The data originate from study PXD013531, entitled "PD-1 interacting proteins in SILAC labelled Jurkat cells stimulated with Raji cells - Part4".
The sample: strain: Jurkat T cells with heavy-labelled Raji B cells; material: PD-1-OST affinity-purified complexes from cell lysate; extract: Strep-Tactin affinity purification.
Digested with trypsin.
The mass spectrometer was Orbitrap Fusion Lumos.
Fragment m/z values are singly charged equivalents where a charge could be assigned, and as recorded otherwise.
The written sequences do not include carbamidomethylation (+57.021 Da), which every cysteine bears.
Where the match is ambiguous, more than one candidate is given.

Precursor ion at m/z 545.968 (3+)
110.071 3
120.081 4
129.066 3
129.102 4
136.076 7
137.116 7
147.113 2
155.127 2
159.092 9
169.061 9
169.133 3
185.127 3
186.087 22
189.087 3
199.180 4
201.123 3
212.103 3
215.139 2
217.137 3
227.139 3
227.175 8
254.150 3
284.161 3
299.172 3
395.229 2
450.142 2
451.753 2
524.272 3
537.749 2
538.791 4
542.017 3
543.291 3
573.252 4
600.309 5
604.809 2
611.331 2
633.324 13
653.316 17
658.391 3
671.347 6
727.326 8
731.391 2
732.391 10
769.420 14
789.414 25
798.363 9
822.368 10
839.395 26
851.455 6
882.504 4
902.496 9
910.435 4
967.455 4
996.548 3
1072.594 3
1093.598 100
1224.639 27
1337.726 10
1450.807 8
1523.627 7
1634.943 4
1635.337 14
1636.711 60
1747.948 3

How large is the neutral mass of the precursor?
1634.882 Da, i.e. (m/z − 1.00728) × 3.

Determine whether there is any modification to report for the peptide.
Yes (a heavy SILAC label on K14 and a heavy SILAC label on K15).

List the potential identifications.
GQILMPNIGYGSNK[Label:13C(6)15N(2)]K[Label:13C(6)15N(2)]
How sure: 99%

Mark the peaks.
Imm-Y = 136.076, y(1)-H2O = 137.116, y(1) = 155.127, b(2)-NH3 = 169.061, b(2) = 186.087, IL-CO internal = 199.180, PN internal = 212.103, IL internal = 227.175, b(3) = 299.172, b(4)-NH3 = 395.229, y(10)-NH3++ = 538.791, y(7) = 769.420, y(8) = 882.504, y(9) = 996.548, y(10) = 1093.598, y(11) = 1224.639, y(12) = 1337.726, y(13) = 1450.807

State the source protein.
Large ribosomal subunit protein eL32 (RPL32, P62910), residues 51 to 65.